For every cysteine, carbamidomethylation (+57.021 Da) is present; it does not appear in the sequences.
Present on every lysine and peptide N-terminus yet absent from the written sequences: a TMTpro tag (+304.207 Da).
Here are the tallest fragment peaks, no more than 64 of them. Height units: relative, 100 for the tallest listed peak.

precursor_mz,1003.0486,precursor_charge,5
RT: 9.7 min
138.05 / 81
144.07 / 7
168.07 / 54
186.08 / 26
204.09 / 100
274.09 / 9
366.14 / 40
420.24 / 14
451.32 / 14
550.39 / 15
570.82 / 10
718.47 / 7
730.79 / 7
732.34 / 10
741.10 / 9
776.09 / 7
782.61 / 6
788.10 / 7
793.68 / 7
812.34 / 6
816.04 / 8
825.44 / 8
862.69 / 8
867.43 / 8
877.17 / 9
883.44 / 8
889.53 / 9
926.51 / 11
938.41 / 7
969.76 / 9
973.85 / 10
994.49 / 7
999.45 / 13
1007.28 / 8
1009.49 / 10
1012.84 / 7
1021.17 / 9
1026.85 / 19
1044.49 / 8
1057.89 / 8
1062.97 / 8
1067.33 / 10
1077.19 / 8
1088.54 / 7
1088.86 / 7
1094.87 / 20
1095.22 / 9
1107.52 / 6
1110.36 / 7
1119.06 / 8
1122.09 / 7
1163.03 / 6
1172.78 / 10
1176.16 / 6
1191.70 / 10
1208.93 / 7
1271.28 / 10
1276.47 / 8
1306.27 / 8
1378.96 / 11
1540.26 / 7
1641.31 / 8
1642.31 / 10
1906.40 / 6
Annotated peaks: 451.32 y1 | 550.39 y2 | 825.44 y4 | 420.24 b1 | 889.53 b6 | 570.82 b8++ | 867.43 b13++ | 994.49 b16-H2O++ | 138.05 HexNAc fragment | 144.07 HexNAc fragment | 168.07 HexNAc-2H2O | 186.08 HexNAc-H2O | 204.09 HexNAc | 366.14 HexHexNAc | 1026.85 Y0+++ | 1641.31 Y1++
Peptide call: DGSIVIHNLDYSDNGTFTCDVK, glycosylated (about 1931 Da of glycan, composition uncertain), taking the precursor as the M+2 isotope peak - 0.90

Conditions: The sample derives from Homo sapiens. The sample: run type: fraction series; material: spinal cord tissue; extract: high-pH reversed-phase peptide fraction; fraction: 60. Digest: trypsin. Tandem mass spectra were obtained on Orbitrap Astral by means of HCD fragmentation.